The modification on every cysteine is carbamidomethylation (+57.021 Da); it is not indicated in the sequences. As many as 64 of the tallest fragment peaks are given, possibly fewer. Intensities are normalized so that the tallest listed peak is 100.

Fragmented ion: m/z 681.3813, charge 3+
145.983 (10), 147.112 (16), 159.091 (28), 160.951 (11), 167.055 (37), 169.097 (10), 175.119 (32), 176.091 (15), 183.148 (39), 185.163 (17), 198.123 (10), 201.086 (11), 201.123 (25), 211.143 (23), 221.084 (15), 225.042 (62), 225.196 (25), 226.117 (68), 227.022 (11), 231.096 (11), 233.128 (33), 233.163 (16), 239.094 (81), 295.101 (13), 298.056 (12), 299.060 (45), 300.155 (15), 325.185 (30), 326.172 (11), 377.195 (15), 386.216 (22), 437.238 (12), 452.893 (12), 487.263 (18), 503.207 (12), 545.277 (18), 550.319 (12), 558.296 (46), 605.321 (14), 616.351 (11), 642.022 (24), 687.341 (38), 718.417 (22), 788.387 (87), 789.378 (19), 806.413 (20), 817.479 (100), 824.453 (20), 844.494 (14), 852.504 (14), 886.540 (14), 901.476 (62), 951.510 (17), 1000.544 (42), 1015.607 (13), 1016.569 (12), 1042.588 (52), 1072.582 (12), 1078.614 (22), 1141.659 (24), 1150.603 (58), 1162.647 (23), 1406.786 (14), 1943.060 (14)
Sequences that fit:
#1 LPEPLPAVPQVLTEATPNR: 0.99
Molecular formula: C92H152N24O28
Monoisotopic mass: 2041.1208 Da
Precursor error: +0.6 ppm
From protein: Alpha-N-acetylglucosaminidase (NAGLU, A0A8C0LZD2)
Position in protein: 111-129
Protein's organism: Canis lupus
Measured neutral mass: 2041.122 Da
Stretches of unproven order: L1-P2, E3-P4, P6-A7, P9-Q10, P17-N18
Marked peaks: 175.119 y1 | 183.148 a2 | 211.143 b2 | 325.185 VPQ internal | 386.216 y3 | 437.238 b4 | 487.263 y4 | 550.319 b5 | 558.296 y5 | 687.341 y6 | 718.417 b7 | 788.387 y7 | 817.479 b8 | 901.476 y8 | 1000.544 y9 | 1042.588 b10 | 1141.659 b11

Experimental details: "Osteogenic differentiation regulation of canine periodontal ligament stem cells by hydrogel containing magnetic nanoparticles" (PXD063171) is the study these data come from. Sample from Canis lupus lupus. The sample: material: periodontal ligament stem cells. Digestion of the proteins employed trypsin. Source instrument: Q Exactive.